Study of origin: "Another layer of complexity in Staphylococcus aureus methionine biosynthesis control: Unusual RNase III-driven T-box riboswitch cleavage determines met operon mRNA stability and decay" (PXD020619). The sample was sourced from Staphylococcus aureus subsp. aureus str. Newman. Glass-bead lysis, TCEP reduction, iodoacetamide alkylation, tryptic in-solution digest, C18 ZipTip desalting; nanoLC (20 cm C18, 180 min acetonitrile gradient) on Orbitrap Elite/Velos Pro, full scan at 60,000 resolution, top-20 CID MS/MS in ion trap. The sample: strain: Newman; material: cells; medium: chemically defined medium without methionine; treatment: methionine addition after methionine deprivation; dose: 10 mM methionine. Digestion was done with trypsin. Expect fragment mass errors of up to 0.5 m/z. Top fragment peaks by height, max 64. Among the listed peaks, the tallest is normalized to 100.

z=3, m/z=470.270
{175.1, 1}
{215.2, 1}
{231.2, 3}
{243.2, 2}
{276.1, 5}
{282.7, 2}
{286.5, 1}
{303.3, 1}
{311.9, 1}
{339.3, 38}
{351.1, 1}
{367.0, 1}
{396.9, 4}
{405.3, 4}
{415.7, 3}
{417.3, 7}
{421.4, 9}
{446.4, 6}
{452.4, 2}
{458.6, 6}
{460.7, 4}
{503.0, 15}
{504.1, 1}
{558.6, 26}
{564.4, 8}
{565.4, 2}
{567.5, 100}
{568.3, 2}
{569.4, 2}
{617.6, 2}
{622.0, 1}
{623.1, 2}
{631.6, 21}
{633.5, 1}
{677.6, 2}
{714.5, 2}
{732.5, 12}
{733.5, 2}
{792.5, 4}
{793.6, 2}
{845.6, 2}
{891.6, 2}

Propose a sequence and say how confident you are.
- FKELVDLFNKR [0.99]

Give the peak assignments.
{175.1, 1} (unknown)
{215.2, 1} (unknown)
{231.2, 3} (unknown)
{243.2, 2} (unknown)
{276.1, 5} (b2)
{282.7, 2} (y4²⁺)
{286.5, 1} (unknown)
{303.3, 1} (unknown)
{311.9, 1} (unknown)
{339.3, 38} (y5²⁺)
{351.1, 1} (unknown)
{367.0, 1} (unknown)
{396.9, 4} (y6²⁺)
{405.3, 4} (b3)
{415.7, 3} (unknown)
{417.3, 7} (y3)
{421.4, 9} (y10³⁺)
{446.4, 6} (y7²⁺)
{452.4, 2} (unknown)
{458.6, 6} (unknown)
{460.7, 4} (unknown)
{503.0, 15} (y8²⁺)
{504.1, 1} (unknown)
{558.6, 26} (y9-H2O²⁺)
{564.4, 8} (y4)
{565.4, 2} (y4 iso1)
{567.5, 100} (y9²⁺)
{568.3, 2} (unknown)
{569.4, 2} (unknown)
{617.6, 2} (unknown)
{622.0, 1} (unknown)
{623.1, 2} (unknown)
{631.6, 21} (y10²⁺)
{633.5, 1} (unknown)
{677.6, 2} (y5)
{714.5, 2} (unknown)
{732.5, 12} (b6)
{733.5, 2} (b6 iso1)
{792.5, 4} (y6)
{793.6, 2} (y6 iso1)
{845.6, 2} (b7)
{891.6, 2} (y7)

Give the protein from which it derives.
non-specific protein-tyrosine kinase (capB, A0A0H3K5M2), residues 143 to 153.

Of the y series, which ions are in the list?
y3, y4, y5, y6, y7, y8, y9 and y10.